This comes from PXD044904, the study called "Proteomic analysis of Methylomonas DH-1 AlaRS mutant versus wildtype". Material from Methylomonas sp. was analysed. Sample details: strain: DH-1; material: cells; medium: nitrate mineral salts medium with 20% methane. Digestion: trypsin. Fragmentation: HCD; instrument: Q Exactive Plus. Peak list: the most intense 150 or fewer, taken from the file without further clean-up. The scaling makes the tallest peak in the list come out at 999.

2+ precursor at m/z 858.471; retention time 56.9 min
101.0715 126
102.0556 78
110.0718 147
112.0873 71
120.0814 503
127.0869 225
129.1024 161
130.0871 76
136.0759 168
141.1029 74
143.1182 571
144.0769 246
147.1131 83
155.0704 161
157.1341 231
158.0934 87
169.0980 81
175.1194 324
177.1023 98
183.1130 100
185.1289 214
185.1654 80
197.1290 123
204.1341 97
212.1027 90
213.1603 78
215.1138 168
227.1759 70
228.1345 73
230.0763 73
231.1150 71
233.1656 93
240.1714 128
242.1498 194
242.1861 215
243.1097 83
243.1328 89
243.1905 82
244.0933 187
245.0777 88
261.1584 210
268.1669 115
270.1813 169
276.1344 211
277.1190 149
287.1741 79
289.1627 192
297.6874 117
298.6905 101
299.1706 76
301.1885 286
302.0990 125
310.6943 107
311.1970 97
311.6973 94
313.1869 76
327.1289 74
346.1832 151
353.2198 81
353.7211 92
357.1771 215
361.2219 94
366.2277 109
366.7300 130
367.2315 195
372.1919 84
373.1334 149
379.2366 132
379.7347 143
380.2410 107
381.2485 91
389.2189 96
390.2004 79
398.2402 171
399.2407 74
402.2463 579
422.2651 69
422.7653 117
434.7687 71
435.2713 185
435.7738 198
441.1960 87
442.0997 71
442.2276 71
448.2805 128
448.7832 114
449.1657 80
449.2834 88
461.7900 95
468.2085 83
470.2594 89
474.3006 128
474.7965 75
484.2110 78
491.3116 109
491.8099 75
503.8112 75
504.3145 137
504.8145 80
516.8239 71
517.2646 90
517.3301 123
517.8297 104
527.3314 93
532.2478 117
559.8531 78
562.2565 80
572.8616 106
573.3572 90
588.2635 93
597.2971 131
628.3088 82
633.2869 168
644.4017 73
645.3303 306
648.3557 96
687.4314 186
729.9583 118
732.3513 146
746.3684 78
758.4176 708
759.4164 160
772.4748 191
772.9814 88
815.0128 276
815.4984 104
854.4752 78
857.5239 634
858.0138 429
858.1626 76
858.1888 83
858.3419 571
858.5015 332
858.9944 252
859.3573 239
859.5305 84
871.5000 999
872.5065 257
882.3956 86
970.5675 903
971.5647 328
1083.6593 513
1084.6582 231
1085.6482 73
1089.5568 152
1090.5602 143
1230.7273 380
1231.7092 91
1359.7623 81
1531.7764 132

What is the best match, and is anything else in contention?
- LAGDEFLVILQDIGGR (secure)

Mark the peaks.
y8 (871.50), y9 (970.57), y7 (758.42), y4 (402.25), y10 (1083.66), immonium F (120.08), y11 (1230.73), y9 13C (971.56), y1 (175.12), y6 (645.33), y8 13C (872.51), a2 (157.13), y10 13C (1084.66), b4 (357.18), b2 (185.13), int. FL (261.16), b3 (242.15), y3 (289.16), int. QD (244.09), y2-NH3 (215.11), b6 (633.29), y7 13C (759.42), int. EF (277.12), int. AGDE (373.13), immonium Q (101.07), int. GDE (302.10), int. FL-CO (233.17), int. ILQD (470.26), int. DE (245.08), y1-NH3 (158.09), int. EFL-H2O (372.19), b5-H2O (468.21), y6-NH3 (628.31), y12 (1359.76), int. LV-CO (185.17), int. GDEF (449.17), int. EFL (390.20), y8-NH3 (854.48), b7 (746.37), int. LV (213.16), immonium E (102.06), int. IGG (228.13), immonium R-NH3 (112.09), int. IL (227.18)

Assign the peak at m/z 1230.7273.
m/z 1230.7273 is identified as y11, representing the last 11 residues (FLVILQDIGGR), charge 1+.

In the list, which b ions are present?
b2, b3, b4, b6 and b7.

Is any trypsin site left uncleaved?
No.

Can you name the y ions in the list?
y1, y3, y4, y6, y7, y8, y9, y10, y11 and y12.